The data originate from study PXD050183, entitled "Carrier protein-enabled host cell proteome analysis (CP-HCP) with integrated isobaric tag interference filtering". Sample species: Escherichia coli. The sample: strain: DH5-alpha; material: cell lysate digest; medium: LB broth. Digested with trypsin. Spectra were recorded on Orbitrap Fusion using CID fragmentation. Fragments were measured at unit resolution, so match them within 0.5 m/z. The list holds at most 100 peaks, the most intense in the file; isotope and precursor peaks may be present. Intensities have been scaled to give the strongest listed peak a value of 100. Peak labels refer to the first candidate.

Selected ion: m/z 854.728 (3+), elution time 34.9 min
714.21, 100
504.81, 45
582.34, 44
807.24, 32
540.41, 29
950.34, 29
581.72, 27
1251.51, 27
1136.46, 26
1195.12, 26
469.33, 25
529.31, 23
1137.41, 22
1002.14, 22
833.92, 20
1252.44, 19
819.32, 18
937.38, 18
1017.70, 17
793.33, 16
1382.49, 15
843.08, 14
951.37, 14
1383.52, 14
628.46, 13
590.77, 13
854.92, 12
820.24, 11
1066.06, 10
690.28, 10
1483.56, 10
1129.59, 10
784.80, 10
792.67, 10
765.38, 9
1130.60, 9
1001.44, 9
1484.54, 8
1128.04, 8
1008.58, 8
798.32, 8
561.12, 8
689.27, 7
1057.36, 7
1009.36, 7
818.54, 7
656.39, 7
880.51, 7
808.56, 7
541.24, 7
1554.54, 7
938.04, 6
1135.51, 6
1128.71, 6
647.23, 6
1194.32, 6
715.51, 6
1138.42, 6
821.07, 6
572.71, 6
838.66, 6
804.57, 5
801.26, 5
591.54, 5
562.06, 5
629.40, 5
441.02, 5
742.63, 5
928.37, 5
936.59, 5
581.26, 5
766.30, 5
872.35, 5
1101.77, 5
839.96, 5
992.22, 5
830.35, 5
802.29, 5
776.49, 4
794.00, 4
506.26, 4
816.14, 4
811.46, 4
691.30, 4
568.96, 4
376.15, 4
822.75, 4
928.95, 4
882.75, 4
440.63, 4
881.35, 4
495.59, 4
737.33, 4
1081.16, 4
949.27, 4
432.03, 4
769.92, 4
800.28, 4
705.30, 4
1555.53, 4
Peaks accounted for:
b7 2+	469.33
b8 2+	504.81
b3	529.31
b9 2+	540.41
b10-H2O 2+	581.72
b10 2+	590.77
b4	628.46
b4 13C	629.40
b11 2+	656.39
y5	690.28
y5 13C	691.30
b12 2+	714.21
b5	765.38
b5 13C	766.30
b13 2+	807.24
y6	819.32
y6 13C	820.24
b14 2+	872.35
b6	880.51
b6 13C	881.35
b7 or b15 2+	937.38
y7	950.34
y7 13C	951.37
b16 2+	1001.44
y17 2+	1017.70
b17 2+	1066.06
y8	1136.46
y8 13C	1137.41
y9	1251.51
y9 13C	1252.44
y10	1382.49
y10 13C	1383.52
y11	1483.56
y11 13C	1484.54
y12	1554.54
y12 13C	1555.53
What it could be:
#1 (+229.16)-IGEVHDGAATMDWMEQ(+0.98)EQER [highly likely]
Calculated mass: 2561.1365 Da; Bond coverage: 15 of 19; Taxon: Escherichia coli; Precursor neutral mass: 2561.162 Da; Stretches of unproven order: I1-E3, Q18-R20